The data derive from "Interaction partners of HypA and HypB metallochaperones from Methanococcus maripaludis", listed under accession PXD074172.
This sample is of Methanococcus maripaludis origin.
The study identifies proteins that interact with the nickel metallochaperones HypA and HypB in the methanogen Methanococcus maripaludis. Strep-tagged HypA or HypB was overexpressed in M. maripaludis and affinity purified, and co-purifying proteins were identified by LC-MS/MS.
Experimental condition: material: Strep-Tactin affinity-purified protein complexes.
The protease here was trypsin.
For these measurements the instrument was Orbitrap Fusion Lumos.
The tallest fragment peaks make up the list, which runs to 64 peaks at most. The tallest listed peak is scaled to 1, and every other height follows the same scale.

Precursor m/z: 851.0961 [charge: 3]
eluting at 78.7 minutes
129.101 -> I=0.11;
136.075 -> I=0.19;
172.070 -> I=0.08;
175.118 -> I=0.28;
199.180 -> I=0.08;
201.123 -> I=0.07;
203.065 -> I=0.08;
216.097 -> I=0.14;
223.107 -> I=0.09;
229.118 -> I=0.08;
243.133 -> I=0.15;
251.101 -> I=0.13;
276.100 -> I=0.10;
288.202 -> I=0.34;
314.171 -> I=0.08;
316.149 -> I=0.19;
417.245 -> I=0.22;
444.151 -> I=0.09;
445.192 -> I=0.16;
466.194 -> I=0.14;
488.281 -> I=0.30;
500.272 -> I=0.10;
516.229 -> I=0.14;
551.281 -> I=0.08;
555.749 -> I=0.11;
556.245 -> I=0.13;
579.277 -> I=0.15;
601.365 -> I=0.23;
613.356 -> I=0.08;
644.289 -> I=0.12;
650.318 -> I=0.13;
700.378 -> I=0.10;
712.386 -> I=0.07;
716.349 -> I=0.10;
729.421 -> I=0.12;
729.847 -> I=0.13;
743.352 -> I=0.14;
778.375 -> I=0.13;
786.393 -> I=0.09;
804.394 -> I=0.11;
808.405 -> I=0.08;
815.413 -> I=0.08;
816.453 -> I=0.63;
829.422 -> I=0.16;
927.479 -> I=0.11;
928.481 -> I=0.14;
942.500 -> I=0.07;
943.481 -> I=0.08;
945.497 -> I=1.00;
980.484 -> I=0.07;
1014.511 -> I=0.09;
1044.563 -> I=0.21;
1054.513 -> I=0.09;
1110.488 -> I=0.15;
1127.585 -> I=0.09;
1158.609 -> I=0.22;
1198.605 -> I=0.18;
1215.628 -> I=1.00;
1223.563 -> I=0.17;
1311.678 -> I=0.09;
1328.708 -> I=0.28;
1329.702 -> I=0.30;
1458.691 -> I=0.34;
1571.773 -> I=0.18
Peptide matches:
* YSSQLAQM[Oxidation]QGLIGNVESQLAEIR | 0.99
Formula: C108H179N31O38S; Monoisotopic mass: 2550.2748 Da; Mass error: -3.3 ppm; Bond coverage: 18 of 22; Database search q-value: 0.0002; Order taken from the database: Y1-S2, S3-Q4, M8-G10
What each peak is: imm(Y) = 136.075, GN internal = 172.070, y1 = 175.118, VE-CO internal = 201.123, SQ internal = 216.097, a2 = 223.107, VE internal = 229.118, EI internal = 243.133, b2 = 251.101, QM[Oxidation] internal = 276.100, y2 = 288.202, LAE internal = 314.171, VES internal = 316.149, y3 = 417.245, b4 = 466.194, y4 = 488.281, a5 = 551.281, b5 = 579.277, y5 = 601.365, b6 = 650.318, y6 = 729.421, b7 = 778.375, y7 = 816.453, y8-H2O = 927.479, y8-NH3 = 928.481, y8 = 945.497, y9 = 1044.563, b10 = 1110.488, y10 = 1158.609, y11-NH3 = 1198.605, y11 = 1215.628, b11 = 1223.563, y12-NH3 = 1311.678, y12 = 1328.708, y12 M+1 = 1329.702